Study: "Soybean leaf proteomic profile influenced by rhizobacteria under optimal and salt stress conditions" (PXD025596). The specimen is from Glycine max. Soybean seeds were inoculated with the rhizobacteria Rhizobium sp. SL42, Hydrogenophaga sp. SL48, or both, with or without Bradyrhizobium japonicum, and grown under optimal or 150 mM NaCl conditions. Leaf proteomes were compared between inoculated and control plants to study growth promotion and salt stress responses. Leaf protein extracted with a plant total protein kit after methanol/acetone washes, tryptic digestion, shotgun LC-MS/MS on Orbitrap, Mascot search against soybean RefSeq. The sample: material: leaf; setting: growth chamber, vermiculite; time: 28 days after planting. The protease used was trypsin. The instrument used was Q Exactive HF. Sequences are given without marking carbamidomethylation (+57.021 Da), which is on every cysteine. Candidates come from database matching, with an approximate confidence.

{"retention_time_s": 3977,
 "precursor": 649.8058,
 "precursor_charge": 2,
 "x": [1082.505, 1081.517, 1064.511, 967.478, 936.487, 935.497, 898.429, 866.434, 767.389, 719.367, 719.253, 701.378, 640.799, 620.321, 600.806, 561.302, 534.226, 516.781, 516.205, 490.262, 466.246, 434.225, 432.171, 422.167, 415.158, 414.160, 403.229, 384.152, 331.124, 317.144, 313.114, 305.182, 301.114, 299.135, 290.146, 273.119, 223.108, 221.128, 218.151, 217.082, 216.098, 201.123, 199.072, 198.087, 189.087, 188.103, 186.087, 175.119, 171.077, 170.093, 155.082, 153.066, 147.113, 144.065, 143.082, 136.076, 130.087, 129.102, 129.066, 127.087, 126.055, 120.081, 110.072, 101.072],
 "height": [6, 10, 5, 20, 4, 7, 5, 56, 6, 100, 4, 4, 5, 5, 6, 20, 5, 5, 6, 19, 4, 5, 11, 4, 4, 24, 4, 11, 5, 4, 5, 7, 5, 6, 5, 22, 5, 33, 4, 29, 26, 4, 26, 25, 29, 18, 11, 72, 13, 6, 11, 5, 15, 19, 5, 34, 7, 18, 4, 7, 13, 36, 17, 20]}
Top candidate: QSGQMFSVESAK
Est. probability: 99%
Next best: nothing close
Mods: none | Molecular formula: C54H87N15O20S | Calculated monoisotopic mass: 1297.5973 Da | Explained intensity: 28% | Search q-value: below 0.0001
Assignments: 120.081 (immonium F), 199.072 (b2-NH3), 216.098 (b2), 198.087 (b2-H2O), 273.119 (b3), 101.072 (a1), 129.102 (y1-H2O), 188.103 (a2), 147.113 (y1), 384.152 (b4-NH3), 130.087 (y1-NH3), 305.182 (y3), 767.389 (y7), 434.225 (y4), 640.799 (precursor-H2O²⁺), 898.429 (y8), 620.321 (y6), 201.123 (y2-NH3), 218.151 (y2)
Apparently also in the isolation window: DTNTFASASLDR, 2+, precursor 649.30. Ions: 175.119 (y1), 217.082 (b2), 290.146 (y2), 331.124 (b3), 403.229 (y3), 432.171 (b4), 490.262 (y4), 561.302 (y5), 719.367 (y7), 866.434 (y8), 967.478 (y9)